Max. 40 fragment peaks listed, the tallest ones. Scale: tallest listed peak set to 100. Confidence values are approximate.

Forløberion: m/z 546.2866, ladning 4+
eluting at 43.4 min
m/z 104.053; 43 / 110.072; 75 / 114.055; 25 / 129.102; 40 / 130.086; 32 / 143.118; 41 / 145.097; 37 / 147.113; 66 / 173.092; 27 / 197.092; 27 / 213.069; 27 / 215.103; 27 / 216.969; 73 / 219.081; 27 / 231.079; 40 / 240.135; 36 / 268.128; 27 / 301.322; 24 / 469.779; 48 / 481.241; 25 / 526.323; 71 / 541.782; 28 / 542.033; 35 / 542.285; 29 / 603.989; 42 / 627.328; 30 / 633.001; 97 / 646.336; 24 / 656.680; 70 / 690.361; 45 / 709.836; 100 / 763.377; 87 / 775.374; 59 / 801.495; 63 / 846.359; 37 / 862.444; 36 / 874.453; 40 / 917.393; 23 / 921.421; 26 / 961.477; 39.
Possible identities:
1) (+42.01)-ATASPRSDTSDIHSGRLQLK (strong, 90%)
Formula: C90H152N30O33
Error: +1.6 ppm
Explained intensity: 52%
Cleavages seen: 8 of 19
Organism: Mus musculus
Precursor neutral mass: 2181.117 Da
Order taken from the database: P5-D11, S14-L19
Interpreted peaks:
ion	m/z
y1	147.113
y7	801.495
y8^2	469.779
y9^2	526.323
y16^3	603.989
y17^3	633.001
y18^3	656.680
y19^3	690.361
b1	114.055
b2	215.103
y1-18	129.102
y1-17	130.086
b2-18	197.092
b3-18	268.128
precursor-18^4	541.782
precursor-17^4	542.033
int TA-28	145.097
int TA	173.092
imm(H)	110.072
precursor-17^4 iso1	542.285

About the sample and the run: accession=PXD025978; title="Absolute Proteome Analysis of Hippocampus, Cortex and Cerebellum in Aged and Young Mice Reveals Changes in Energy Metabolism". Sample: Mus musculus. Conditions of this sample: strain: C57BL/10J; extract: SDS lysate, MED FASP LysC and trypsin digest. Proteolysis: trypsin. Fragmentation by HCD; spectra measured on Q Exactive HF.